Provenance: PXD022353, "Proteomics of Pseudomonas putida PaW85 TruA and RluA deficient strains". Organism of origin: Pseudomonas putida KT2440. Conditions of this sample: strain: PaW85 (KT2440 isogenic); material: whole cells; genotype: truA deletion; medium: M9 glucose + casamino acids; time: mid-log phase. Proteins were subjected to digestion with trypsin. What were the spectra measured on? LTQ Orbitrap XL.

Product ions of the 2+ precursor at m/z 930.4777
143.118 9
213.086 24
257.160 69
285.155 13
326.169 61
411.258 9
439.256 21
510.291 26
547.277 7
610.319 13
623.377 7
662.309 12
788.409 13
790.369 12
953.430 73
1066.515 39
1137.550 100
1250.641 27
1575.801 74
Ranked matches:
  GGGIPDLIAIYQDASGNAK (fairly high)
Mods: none
Mass error: -0.9 ppm
Explained intensity: 97%
Cleavages seen: 8 of 18
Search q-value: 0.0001
Organism: Pseudomonas putida
Measured neutral mass: 1858.941 Da
Fragment matches: 547.277 [y6], 662.309 [y7], 790.369 [y8], 953.430 [y9], 1066.515 [y10], 1137.550 [y11], 1250.641 [y12], 1575.801 [y15], 788.409 [y15++], 285.155 [b4], 610.319 [b7], 257.160 [a4], 213.086 [int(PD)], 326.169 [int(IPD)], 439.256 [int(IPDL)], 510.291 [int(PDLIA)], 623.377 [int(PDLIAI)]